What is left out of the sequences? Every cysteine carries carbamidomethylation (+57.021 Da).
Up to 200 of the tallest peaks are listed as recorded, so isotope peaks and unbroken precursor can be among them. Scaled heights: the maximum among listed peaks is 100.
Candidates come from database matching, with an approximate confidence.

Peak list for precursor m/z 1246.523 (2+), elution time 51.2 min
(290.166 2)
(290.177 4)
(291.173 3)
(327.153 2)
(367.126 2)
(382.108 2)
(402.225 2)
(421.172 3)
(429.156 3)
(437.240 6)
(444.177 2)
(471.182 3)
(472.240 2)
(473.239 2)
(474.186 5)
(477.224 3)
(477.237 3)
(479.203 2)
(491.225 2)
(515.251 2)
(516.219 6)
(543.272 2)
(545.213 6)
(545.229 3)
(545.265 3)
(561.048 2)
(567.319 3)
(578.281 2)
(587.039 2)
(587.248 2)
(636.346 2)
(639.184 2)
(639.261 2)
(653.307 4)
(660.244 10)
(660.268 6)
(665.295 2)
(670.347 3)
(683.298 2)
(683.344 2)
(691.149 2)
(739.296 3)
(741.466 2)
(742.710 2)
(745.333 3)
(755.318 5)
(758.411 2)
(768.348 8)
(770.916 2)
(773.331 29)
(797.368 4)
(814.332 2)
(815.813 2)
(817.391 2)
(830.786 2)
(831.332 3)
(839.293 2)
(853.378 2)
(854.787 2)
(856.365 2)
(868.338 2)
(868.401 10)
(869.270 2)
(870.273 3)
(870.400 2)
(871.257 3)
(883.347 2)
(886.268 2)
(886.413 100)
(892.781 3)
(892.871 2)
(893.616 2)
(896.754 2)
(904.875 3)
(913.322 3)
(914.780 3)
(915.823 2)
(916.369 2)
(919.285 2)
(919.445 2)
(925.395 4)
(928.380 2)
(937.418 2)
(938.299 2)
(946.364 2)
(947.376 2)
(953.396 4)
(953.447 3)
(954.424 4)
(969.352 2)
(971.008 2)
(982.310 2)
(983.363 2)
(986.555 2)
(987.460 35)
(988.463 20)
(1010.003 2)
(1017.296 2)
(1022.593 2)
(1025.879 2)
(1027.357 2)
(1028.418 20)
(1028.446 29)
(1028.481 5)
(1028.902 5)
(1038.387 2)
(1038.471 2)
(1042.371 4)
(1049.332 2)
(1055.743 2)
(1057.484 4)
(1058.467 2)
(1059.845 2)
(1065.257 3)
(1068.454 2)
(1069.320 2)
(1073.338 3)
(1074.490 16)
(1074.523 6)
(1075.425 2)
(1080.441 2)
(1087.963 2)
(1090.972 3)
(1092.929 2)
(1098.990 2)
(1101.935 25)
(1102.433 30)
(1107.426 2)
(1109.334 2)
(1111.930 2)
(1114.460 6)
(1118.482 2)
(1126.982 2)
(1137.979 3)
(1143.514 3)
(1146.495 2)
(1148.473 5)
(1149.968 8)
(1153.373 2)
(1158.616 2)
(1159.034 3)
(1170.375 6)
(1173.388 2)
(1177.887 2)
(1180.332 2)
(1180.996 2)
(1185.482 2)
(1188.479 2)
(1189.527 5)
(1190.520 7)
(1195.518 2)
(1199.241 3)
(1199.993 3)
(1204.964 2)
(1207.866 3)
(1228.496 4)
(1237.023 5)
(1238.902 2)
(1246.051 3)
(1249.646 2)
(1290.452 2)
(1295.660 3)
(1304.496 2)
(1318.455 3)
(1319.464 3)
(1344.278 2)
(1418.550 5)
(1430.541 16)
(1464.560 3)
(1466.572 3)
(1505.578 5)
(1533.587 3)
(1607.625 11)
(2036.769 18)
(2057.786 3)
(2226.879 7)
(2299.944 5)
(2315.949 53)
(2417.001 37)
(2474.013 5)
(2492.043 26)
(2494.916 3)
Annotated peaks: 290.177 y3 | 437.240 y4 | 653.307 y6 | 768.348 y7 | 1028.446 y9 | 1418.550 y12 | 1505.578 y13 | 474.186 b5 | 545.213 b6 | 660.244 b7 | 773.331 b8 | 886.413 b9 | 987.460 b10 | 1074.490 b11 | 1189.527 b12 | 1464.560 b14 | 2315.949 b21 | 2417.001 b22 | 755.318 b8-H2O | 868.401 b9-H2O | 745.333 a8 | 2492.043 prec | 477.237 int(SEFI) | 739.296 int(PYDSEF) | 988.463 b10 M+1 | 1190.520 b12 M+1
Assignment: TDADAADLITSDCDPYDSEFITG
Conf.: 0.99
Could also be: none
Modifications: only the fixed ones
Monoisotopic mass: 2491.0221 Da
Matched intensity: 45%
Backbone bonds with an ion: 15 of 22
Protein match: Isocitrate lyase (aceA, P0A9G6)
Location: 233-255
Taxon: Escherichia coli
Measured neutral mass: 2491.031 Da

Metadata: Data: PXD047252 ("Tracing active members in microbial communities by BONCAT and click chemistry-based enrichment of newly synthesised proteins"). The study covers Saccharomyces cerevisiae and Escherichia coli str. K-12 substr. W3110. Peptides were produced with trypsin as the protease. The instrument in this experiment was Bruker Daltonics timsTOF series.